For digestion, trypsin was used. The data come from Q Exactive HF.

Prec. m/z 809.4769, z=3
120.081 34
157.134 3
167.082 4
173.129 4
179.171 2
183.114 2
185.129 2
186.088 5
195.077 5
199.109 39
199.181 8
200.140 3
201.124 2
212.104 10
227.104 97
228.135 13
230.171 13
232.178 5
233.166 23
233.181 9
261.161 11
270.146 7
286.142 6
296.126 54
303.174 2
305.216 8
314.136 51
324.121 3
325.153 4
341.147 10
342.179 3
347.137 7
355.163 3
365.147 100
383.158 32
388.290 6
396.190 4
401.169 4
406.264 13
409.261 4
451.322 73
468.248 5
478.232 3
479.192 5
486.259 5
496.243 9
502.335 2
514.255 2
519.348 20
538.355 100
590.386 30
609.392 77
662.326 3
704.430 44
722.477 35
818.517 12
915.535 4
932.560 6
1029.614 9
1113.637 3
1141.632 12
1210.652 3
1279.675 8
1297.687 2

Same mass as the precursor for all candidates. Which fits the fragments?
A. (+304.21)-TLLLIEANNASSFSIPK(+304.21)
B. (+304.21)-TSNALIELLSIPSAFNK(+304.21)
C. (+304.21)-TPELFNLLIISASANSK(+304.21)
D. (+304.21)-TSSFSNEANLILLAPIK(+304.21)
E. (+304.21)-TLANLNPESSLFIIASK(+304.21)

Choose E, (+304.21)-TLANLNPESSLFIIASK(+304.21).

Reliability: 99%
Assigned peaks:
ion	m/z
immonium F	120.081
int. LA-CO	157.134
int. SL-CO	173.129
int. SL-H2O	183.114
int. LA	185.129
int. AN	186.088
int. PE-CO	199.109
int. NL-CO	200.140
int. SL	201.124
int. NP	212.104
int. PE	227.104
int. NL	228.135
int. LF-CO	233.166
int. LF	261.161
int. PES-H2O	296.126
intact tag	305.216
int. PES	314.136
int. NPE	341.147
int. NLN	342.179
int. PESS	401.169
b1	406.264
y1	451.322
int. PESSL	514.255
b2	519.348
y2	538.355
b3	590.386
y3	609.392
b4	704.430
y4	722.477